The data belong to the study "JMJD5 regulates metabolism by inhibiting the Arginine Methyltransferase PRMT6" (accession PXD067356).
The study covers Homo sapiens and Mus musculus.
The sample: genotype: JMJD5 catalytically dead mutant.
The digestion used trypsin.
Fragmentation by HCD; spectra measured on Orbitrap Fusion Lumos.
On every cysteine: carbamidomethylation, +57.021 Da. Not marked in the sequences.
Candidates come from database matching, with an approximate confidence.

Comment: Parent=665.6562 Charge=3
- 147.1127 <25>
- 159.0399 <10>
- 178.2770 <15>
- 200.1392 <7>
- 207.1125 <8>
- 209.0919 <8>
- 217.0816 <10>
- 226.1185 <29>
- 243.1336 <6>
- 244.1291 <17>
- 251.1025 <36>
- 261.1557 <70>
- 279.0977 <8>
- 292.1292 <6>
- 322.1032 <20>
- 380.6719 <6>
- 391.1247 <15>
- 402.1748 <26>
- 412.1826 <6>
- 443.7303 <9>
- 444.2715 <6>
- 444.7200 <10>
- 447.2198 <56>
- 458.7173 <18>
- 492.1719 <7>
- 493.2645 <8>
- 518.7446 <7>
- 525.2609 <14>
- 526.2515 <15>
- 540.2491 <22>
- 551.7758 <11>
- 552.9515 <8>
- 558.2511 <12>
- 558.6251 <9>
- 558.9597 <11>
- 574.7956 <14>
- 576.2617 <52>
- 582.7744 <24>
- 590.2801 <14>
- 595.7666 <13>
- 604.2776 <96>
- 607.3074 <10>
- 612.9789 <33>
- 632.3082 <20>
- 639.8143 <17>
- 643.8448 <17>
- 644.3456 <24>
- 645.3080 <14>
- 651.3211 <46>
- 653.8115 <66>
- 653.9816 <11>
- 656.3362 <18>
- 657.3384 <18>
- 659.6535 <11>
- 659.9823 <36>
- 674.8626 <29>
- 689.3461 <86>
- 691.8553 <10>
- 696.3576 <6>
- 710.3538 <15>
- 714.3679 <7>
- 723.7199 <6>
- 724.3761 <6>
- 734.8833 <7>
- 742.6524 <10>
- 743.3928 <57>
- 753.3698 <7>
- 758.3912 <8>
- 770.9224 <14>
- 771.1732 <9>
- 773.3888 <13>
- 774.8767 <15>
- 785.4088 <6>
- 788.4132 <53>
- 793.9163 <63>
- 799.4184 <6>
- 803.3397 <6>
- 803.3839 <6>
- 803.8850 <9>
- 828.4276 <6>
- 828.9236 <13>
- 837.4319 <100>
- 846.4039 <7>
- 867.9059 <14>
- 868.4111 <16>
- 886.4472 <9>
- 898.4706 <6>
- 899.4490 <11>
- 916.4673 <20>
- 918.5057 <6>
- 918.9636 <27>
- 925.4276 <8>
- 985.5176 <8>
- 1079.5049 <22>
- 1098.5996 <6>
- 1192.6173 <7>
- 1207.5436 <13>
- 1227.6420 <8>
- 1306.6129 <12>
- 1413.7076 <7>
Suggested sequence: (+43.01)-DYSTHRLYQVLEGENK
Confidence: 85%
Not ruled out: something else, probability 15%
Modified residues: carbamylation on the N-terminus
Molecular formula: C86H131N25O30
Calculated monoisotopic mass: 1993.9494 Da
Mass error: -1.3 ppm
Share of listed intensity explained: 67%
Bond coverage: 15 of 15
Protein: HAUS augmin-like complex subunit 3 (HAUS3, Q68CZ6)
Protein positions: 445-460
Species: Homo sapiens
Observed mass: 1993.947 Da
Order taken from the database: none
Assigned peaks: 837.4319 -> y14^2+, 604.2776 -> b9^2+, 689.3461 -> y6, 261.1557 -> y2, 653.8115 -> b10^2+, 793.9163 -> y13^2+, 743.3928 -> y12^2+, 447.2198 -> y4, 788.4132 -> y7, 576.2617 -> y5, 251.1025 -> int(YS), 659.9823 -> p-NH3^3+, 612.9789 -> y15^3+, 674.8626 -> y11^2+, 918.9636 -> y15^2+, 402.1748 -> b6^2+, 147.1127 -> y1, 540.2491 -> b8^2+, 322.1032 -> b2, 916.4673 -> y8, 458.7173 -> b7^2+, 244.1291 -> y2-NH3, 868.4111 -> b14^2+ iso1, 774.8767 -> b12^2+, 710.3538 -> b11^2+, 391.1247 -> b3-H2O, 867.9059 -> b14^2+, 828.9236 -> y14-NH3^2+, 595.7666 -> b9-NH3^2+, 1207.5436 -> b9, 558.2511 -> y5-H2O, 1306.6129 -> b10, 659.6535 -> p-H2O^3+, 558.9597 -> y14^3+ iso1, 899.4490 -> y8-NH3, 159.0399 -> b1, 558.6251 -> y14^3+, 803.8850 -> b13^2+ iso1, 734.8833 -> y12-NH3^2+, 492.1719 -> b4-H2O, 1192.6173 -> y10, 803.3397 -> b6, 828.4276 -> y14-H2O^2+, 243.1336 -> int(LE), 785.4088 -> y13-NH3^2+, 803.3839 -> b13^2+, 292.1292 -> int(YQ)